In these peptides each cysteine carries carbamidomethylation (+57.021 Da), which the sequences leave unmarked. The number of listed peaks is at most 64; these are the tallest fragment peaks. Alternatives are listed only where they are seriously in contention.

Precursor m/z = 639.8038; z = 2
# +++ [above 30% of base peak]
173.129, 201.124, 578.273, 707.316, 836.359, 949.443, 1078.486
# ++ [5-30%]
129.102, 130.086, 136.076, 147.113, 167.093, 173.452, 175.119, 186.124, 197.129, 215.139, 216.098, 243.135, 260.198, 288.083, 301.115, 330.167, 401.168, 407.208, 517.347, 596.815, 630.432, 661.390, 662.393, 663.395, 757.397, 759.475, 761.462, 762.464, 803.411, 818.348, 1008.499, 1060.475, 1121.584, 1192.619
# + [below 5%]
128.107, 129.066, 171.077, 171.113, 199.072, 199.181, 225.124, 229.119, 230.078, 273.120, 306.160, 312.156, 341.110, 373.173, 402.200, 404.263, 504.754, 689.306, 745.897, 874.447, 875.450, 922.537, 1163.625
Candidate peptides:
* SIELEEGNTMR - 50%
* SIEIEEGNTMR - 50%
Measured neutral mass: 1277.593 Da
Annotated peaks for the leading candidate: a2 at 173.129 | y1 at 175.119 | b2 at 201.124 | internal-IE-CO at 215.139 | internal-NT at 216.098 | internal-IE-H2O at 225.124 | internal-IE at 243.135 | internal-GNT at 273.120 | internal-EGN at 301.115 | y2 at 306.160 | b3-H2O at 312.156 | b3 at 330.167 | y3 at 407.208 | y5 at 578.273 | y6-H2O at 689.306 | y6 at 707.316 | y7-H2O at 818.348 | y7 at 836.359 | y8 at 949.443 | y9-H2O at 1060.475 | y9 at 1078.486

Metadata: The sample analysed here came from Fusobacterium nucleatum subsp. nucleatum ATCC 23726. Proteolytic enzyme: trypsin. Recorded with HCD fragmentation (instrument: Orbitrap Fusion).